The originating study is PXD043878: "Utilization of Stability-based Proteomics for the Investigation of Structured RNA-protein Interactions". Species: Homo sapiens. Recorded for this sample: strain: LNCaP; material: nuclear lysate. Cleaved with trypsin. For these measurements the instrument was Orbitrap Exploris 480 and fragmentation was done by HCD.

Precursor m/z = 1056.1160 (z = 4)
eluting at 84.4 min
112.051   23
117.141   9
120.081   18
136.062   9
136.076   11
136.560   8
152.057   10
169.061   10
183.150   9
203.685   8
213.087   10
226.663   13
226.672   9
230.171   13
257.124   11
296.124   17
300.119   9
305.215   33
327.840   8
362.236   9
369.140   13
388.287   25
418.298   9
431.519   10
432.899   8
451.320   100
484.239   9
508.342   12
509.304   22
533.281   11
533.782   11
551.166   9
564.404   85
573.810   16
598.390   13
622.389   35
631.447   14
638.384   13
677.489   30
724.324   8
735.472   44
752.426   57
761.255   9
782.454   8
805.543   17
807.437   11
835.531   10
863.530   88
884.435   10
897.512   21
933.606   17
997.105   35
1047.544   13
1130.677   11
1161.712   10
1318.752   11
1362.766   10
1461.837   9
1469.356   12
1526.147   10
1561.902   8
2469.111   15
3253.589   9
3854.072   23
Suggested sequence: (tmtpro)-GFIIQPDSSIVVK(tmtpro)PISGESAIELADIQQILK(tmtpro), 90%
Mods: a TMTpro tag on the N-terminus, a TMTpro tag on K13 and a TMTpro tag on K31
Theoretical neutral mass: 4220.4493 Da
Precursor mass error: -3.4 ppm
Bond coverage: 14 of 30
Protein match: Ras-responsive element-binding protein 1 (RREB1, Q92766)
Species: Homo sapiens
Peak identities: 120.08 = imm. F | 213.09 = PD internal | 257.12 = QQ internal | 300.12 = PDS internal | 305.22 = intact tag | 362.24 = b1 | 451.32 = y1 | 484.24 = PISGE internal | 509.30 = b2 | 564.40 = y2 | 622.39 = b3 | 631.45 = VVK(tmtpro) internal | 677.49 = y3 | 735.47 = b4 | 805.54 = y4 | 835.53 = a5 | 863.53 = b5 | 933.61 = y5 | 997.11 = b13++ | 1161.71 = y7 | 1362.77 = b10 | 1461.84 = b11